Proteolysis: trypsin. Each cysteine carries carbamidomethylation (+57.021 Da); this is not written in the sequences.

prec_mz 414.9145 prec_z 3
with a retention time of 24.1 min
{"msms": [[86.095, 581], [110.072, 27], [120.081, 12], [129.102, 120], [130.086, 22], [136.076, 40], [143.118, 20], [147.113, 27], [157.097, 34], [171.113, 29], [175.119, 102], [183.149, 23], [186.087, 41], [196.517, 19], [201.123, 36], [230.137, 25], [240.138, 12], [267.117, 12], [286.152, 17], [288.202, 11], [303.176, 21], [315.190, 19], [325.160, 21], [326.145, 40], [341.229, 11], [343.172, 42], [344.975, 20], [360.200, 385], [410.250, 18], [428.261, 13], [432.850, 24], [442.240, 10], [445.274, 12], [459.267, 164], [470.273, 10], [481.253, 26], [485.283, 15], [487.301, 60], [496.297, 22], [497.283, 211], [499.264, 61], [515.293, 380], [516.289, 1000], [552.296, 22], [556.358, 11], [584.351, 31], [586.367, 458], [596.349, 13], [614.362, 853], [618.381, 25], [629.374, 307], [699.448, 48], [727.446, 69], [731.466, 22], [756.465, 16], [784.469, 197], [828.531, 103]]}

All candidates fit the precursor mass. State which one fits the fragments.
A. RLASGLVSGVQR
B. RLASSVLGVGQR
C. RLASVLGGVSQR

B, sequence RLASSVLGVGQR. b and y ion matches: 8 for A, 14 for B and 4 for C.

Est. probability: 0.99
What each peak is:
175.119 y1
303.176 y2
360.200 y3
459.267 y4
230.137 y4++
516.289 y5
629.374 y6
315.190 y6++
341.229 b3
428.261 b4
515.293 b5
614.362 b6
727.446 b7
784.469 b8
286.152 y2-NH3
343.172 y3-NH3
442.240 y4-NH3
499.264 y5-NH3
410.250 b4-H2O
497.283 b5-H2O
596.349 b6-H2O
487.301 a5
586.367 a6
699.448 a7
129.102 internal-GV-CO
143.118 internal-LG-CO
157.097 internal-GV
171.113 internal-LG
186.087 internal-GQ
86.095 imm L/I